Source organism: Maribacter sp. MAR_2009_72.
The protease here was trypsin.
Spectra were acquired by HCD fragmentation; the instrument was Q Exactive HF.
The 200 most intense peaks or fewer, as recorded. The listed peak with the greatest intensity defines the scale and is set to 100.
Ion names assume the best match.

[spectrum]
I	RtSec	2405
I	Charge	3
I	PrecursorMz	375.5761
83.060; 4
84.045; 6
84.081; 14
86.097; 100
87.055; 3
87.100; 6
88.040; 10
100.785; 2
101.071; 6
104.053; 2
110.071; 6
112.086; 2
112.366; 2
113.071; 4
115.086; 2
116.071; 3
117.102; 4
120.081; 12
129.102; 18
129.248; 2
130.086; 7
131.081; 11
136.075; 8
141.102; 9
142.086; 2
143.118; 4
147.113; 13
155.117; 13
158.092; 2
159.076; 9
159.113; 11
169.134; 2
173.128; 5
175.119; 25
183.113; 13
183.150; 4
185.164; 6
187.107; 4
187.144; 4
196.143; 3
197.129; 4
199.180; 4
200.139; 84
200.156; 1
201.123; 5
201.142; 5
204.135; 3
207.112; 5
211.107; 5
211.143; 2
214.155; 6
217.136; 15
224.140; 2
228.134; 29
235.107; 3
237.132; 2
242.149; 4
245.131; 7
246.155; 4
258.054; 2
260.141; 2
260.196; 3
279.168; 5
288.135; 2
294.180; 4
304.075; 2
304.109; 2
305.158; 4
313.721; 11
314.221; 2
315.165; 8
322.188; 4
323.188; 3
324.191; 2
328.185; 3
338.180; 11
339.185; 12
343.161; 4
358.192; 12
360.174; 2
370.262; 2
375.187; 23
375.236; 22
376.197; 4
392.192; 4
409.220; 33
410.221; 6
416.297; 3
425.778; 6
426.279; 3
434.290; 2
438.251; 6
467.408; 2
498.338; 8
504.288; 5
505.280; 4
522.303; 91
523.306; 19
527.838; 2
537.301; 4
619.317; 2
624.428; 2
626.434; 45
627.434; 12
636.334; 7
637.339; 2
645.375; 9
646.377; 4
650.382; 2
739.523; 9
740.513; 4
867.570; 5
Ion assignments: 84.045 -> imm. Q-NH3, 84.081 -> imm. K-NH3, 86.097 -> imm. L/I, 87.100 -> imm. L/I+i, 101.071 -> imm. Q, 112.086 -> imm. R-NH3, 129.102 -> y1-H2O, 130.086 -> y1-NH3, 131.081 -> a2, 147.113 -> y1, 159.076 -> b2, 200.139 -> y3-NH3^2, 313.721 -> y5^2, 314.221 -> y5^2+i, 315.165 -> internal SVQ, 370.262 -> y6^2, 416.297 -> y3, 425.778 -> y7-NH3^2, 426.279 -> y7-NH3^2+i, 434.290 -> y7^2, 626.434 -> y5, 627.434 -> y5+i, 739.523 -> y6, 867.570 -> y7
Candidate sequences:
1) ASVQLPLLRK (prob. 0.98)
Mods: none
Calculated mass: 1123.7077 Da
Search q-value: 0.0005